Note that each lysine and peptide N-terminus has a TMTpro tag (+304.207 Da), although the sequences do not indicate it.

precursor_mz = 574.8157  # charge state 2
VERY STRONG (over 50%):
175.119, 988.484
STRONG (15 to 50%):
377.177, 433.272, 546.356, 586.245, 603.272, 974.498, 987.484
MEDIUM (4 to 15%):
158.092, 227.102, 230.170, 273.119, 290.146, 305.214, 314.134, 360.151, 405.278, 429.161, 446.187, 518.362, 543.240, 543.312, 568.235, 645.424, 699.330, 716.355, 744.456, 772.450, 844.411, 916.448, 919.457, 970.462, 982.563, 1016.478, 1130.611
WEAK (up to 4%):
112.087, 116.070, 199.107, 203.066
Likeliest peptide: QLPESDR (99%)
Calculated monoisotopic mass: 1147.6158 Da | Error: +0.9 ppm | Cleavages seen: 5 of 6 | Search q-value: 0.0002
Assignments:
y1	175.119
y2	290.146
y3	377.177
y5	603.272
y6	716.355
b1	433.272
b2	546.356
b4	772.450
y1-NH3	158.092
y2-NH3	273.119
y3-NH3	360.151
y5-NH3	586.245
y6-NH3	699.330
a1	405.278
a2	518.362
a4	744.456
internal PE-CO	199.107
internal SD	203.066
internal PE	227.102
internal PES	314.134
internal PESD	429.161
imm. R-NH3	112.087
intact tag	305.214

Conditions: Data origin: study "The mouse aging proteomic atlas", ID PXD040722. Biological source: Mus musculus. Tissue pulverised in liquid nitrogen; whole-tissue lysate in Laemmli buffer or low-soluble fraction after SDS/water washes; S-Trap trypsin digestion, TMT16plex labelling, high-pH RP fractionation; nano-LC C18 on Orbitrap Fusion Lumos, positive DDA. Sample conditions: strain: C57BL/6J; genotype: wild type; mixed in run: ages 6, 15, 24 and 30 months. Digestion protease: trypsin. MS used: Orbitrap Fusion Lumos.